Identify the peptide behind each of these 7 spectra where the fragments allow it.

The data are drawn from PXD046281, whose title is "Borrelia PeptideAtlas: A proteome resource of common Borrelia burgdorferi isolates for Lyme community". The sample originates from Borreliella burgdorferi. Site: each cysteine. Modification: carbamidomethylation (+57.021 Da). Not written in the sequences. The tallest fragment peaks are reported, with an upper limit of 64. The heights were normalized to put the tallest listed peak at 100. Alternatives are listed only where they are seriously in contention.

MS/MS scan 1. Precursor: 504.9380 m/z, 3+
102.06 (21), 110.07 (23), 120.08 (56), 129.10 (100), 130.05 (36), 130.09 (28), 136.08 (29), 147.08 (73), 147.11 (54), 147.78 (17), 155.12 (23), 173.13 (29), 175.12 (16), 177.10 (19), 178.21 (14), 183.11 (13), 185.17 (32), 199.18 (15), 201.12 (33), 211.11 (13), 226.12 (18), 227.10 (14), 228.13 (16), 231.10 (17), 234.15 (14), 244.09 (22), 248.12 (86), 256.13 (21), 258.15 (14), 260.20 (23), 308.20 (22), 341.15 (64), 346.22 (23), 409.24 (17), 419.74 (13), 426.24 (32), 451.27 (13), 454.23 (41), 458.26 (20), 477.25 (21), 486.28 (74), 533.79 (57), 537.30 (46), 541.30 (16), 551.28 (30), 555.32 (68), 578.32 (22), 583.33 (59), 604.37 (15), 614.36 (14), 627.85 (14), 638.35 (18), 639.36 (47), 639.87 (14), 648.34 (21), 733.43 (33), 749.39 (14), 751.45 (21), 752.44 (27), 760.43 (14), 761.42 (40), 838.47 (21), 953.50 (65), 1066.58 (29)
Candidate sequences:
1. M(+15.99)SIVIDSFKEISK - secure
Molecular formula: C67H113N15O22S
Matched intensity: 32%
Backbone bonds with an ion: 8 of 12
Order not fixed by the main ion series: M1-S2, S7-F8, K9-I11
Labelled peaks:
ion	m/z
Imm-E	102.06
Imm-F	120.08
y(1)-H2O	129.10
y(1)-NH3	130.09
y(1)	147.11
y(2)	234.15
y(7)^2	419.74
y(4)-H2O	458.26
y(8)^2	477.25
y(9)^2	533.79
y(10)^2	583.33
y(5)	604.37
y(11)^2	639.87
y(6)-H2O	733.43
y(7)	838.47
y(8)	953.50
y(9)	1066.58

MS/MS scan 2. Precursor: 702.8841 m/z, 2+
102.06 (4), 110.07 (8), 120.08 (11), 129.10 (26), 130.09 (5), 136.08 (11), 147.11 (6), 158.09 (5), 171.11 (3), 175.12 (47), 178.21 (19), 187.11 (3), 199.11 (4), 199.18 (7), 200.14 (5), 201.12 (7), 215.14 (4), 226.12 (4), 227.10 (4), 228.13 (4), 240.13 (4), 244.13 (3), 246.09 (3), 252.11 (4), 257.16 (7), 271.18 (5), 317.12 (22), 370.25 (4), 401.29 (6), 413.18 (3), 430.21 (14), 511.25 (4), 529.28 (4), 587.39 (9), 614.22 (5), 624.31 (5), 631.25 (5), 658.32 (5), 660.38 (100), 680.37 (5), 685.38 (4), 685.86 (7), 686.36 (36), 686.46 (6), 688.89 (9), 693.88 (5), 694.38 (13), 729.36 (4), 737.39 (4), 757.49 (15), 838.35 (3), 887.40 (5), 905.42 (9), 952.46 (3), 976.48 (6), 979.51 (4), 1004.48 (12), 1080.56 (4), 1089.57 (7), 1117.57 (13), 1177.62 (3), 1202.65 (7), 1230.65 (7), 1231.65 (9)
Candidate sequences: not identified

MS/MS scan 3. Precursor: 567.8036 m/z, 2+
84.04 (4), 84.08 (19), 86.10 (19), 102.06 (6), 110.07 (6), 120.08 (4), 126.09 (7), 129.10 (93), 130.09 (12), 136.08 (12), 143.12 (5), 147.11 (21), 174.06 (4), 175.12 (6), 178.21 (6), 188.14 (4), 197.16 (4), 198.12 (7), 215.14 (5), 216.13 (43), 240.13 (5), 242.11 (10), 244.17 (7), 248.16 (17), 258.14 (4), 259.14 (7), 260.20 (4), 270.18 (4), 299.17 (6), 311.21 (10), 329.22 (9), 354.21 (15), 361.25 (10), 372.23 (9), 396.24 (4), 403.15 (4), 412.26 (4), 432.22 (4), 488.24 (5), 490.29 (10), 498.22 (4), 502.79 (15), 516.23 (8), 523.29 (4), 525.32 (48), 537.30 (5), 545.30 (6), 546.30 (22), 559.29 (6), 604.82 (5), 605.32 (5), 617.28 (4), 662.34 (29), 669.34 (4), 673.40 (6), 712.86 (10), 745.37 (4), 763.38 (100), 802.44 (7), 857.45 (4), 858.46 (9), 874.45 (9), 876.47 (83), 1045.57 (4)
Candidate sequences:
1. (+42.01)-SKLTGDELTK with an M+1 precursor - probable
Molecular formula: C48H84N12O19
Matched intensity: 57%
Backbone bonds with an ion: 9 of 9
Order not fixed by the main ion series: none
Labelled peaks:
ion	m/z
Imm-E-H2O	84.04
Imm-K-NH3	84.08
Imm-L/I	86.10
a(1)	102.06
y(1)-H2O	129.10
y(1)-NH3	130.09
y(1)	147.11
int. LT	215.14
b(2)-H2O	240.13
y(2)	248.16
b(2)	258.14
y(3)	361.25
int. TGDE	403.15
y(4)	490.29
y(9)^2	502.79
y(5)	605.32
y(6)	662.34
y(7)-H2O	745.37
y(7)	763.38
y(8)-H2O	858.46
y(8)	876.47

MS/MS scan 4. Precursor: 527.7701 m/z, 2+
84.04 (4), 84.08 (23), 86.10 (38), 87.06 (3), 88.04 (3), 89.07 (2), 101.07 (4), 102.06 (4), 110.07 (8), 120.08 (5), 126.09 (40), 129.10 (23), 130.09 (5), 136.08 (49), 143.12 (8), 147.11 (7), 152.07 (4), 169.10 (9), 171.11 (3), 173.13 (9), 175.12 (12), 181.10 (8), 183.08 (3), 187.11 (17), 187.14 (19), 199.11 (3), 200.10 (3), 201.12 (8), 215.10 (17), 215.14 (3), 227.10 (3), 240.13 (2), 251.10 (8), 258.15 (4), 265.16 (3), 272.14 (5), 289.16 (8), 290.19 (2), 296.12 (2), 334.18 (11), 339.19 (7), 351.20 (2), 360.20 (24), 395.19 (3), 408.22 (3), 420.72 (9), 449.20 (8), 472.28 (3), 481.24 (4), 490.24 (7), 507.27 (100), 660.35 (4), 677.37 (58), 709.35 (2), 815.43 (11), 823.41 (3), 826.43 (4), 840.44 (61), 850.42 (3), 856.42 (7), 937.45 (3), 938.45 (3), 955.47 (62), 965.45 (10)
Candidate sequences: none found

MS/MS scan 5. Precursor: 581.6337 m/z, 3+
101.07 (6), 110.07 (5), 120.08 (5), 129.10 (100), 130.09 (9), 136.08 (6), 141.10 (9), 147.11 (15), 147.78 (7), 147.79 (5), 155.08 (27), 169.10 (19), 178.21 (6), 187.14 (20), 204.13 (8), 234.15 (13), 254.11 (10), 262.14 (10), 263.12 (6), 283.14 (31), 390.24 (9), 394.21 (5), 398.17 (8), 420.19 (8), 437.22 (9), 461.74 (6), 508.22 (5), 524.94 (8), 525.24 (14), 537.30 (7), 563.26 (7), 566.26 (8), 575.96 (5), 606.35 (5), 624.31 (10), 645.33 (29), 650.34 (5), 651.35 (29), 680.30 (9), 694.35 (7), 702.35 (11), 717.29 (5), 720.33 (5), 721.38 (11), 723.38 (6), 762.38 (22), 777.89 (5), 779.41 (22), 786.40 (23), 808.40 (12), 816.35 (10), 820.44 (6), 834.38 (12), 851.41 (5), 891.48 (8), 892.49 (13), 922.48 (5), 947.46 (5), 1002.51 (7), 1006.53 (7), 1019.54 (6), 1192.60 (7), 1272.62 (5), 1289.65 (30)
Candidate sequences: unknown

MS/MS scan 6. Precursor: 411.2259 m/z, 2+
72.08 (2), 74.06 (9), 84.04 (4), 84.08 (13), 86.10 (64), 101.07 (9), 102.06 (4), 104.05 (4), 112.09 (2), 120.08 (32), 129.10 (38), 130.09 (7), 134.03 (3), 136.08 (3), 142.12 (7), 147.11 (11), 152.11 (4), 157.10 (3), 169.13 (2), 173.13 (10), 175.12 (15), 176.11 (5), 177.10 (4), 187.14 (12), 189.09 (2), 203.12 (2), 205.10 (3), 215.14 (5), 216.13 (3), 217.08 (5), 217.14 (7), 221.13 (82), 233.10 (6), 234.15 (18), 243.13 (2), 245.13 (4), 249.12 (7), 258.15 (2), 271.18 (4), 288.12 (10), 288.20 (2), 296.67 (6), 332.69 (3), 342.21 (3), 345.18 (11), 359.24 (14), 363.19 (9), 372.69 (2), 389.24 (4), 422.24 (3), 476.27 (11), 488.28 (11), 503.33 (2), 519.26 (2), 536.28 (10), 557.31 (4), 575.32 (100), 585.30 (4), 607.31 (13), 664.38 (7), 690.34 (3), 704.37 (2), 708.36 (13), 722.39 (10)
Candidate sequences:
1. KSELN(+0.98)TK with an M+1 precursor - secure
Molecular formula: C34H61N9O14
Matched intensity: 27%
Backbone bonds with an ion: 4 of 6
Order not fixed by the main ion series: K1-S2, N5-T6
Labelled peaks:
ion	m/z
Imm-T	74.06
Imm-E-H2O	84.04
Imm-K-NH3	84.08
Imm-L/I	86.10
Imm-E	102.06
y(1)-H2O	129.10
y(1)-NH3	130.09
y(1)	147.11
b(2)	216.13
b(3)	345.18
y(3)	363.19
y(4)	476.27

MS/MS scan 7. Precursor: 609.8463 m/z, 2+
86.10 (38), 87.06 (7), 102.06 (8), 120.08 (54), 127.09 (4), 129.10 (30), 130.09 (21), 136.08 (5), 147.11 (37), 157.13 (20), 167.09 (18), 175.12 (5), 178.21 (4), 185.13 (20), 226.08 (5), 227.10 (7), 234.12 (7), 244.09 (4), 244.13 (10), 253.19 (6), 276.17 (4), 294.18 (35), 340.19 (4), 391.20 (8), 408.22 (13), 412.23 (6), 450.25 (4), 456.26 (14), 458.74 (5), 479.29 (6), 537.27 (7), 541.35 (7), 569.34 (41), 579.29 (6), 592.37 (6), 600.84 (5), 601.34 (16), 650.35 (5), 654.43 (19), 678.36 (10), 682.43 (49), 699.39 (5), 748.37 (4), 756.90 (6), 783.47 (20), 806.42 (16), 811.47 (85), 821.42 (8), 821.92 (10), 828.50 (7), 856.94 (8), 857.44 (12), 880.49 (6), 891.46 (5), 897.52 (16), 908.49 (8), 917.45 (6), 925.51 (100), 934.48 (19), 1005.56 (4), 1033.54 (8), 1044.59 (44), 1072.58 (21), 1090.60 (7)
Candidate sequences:
1. (+42.01)-EKLREINFK - probable
Molecular formula: C55H91N15O16
Matched intensity: 62%
Backbone bonds with an ion: 4 of 8
Order not fixed by the main ion series: E1-R4, E5-I6
Labelled peaks:
ion	m/z
Imm-L/I	86.10
Imm-N	87.06
Imm-E	102.06
Imm-F	120.08
y(1)-H2O	129.10
y(1)-NH3	130.09
y(1)	147.11
b(4)-H2O^2	276.17
y(2)	294.18
y(3)-NH3	391.20
y(3)	408.22
a(4)	541.35
b(4)	569.34
precursor-H2O^2	600.84
precursor-NH3^2	601.34
y(5)	650.35
a(6)	783.47
b(6)	811.47
a(7)	897.52
b(7)-NH3	908.49
b(7)	925.51
a(8)	1044.59
b(8)	1072.58